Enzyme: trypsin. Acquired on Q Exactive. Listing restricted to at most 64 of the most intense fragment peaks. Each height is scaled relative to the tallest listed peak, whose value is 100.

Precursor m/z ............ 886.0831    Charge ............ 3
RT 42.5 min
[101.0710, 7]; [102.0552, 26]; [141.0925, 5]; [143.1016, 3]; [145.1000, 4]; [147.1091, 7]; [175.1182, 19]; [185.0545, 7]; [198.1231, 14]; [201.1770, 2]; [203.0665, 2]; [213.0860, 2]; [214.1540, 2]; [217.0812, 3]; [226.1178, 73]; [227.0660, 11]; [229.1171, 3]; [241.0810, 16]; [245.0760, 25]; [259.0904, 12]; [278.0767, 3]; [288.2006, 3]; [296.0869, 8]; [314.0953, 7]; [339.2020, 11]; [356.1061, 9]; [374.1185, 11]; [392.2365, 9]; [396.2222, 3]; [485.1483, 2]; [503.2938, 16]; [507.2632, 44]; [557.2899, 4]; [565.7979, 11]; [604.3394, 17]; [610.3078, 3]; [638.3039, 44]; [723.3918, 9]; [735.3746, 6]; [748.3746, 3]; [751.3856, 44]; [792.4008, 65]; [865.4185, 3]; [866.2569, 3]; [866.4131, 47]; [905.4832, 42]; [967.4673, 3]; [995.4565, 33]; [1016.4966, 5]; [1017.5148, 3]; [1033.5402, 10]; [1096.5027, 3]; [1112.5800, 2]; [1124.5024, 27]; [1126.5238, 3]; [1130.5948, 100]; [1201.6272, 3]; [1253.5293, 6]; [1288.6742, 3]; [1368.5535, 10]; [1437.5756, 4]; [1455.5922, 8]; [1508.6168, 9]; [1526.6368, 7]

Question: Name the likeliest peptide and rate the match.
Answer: (+304.21)-SDMIDEEEDSAPQIGMTGGTLR
P(correct): 99%
Other candidates: none in contention

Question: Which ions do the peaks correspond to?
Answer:
101.0710,immonium Q
102.0552,immonium E
175.1182,y1
185.0545,int(DS-H2O)
198.1231,int(PQ-CO)
203.0665,int(DS)
217.0812,int(DE-CO)
226.1178,int(PQ)
227.0660,int(DE-H2O)
229.1171,int(ID)
241.0810,int(EE-H2O)
245.0760,int(DE)
259.0904,int(EE)
288.2006,y2
339.2020,int(PQI)
356.1061,int(DEE-H2O)
374.1185,int(DEE)
392.2365,b1
396.2222,int(PQIG)
503.2938,y5
507.2632,b2
557.2899,y11-NH3^2
565.7979,y11^2
604.3394,y6
610.3078,a3
638.3039,b3
723.3918,a4
735.3746,y7
751.3856,b4
792.4008,y8
866.4131,b5
905.4832,y9
967.4673,a6
995.4565,b6
1016.4966,y10-NH3
1033.5402,y10
1096.5027,a7
1112.5800,y11-H2O
1124.5024,b7
1130.5948,y11
1201.6272,y12
1253.5293,b8
1288.6742,y13
1368.5535,b9
1437.5756,b10-H2O
1455.5922,b10
1508.6168,b11-H2O
1526.6368,b11

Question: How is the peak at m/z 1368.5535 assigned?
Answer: The ion at m/z 1368.5535 is b9, corresponding to the first 9 residues (SDMIDEEED), charge 1+.

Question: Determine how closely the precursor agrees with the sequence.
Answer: From the calculated m/z, 886.0843, an error of -1.4 ppm follows.

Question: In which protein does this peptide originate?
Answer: Uncharacterized protein (T4B_3451, A0A0V1IHH8), residues 266 to 287.

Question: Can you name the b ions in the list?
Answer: b1, b2, b3, b4, b5, b6, b7, b8, b9, b10 and b11.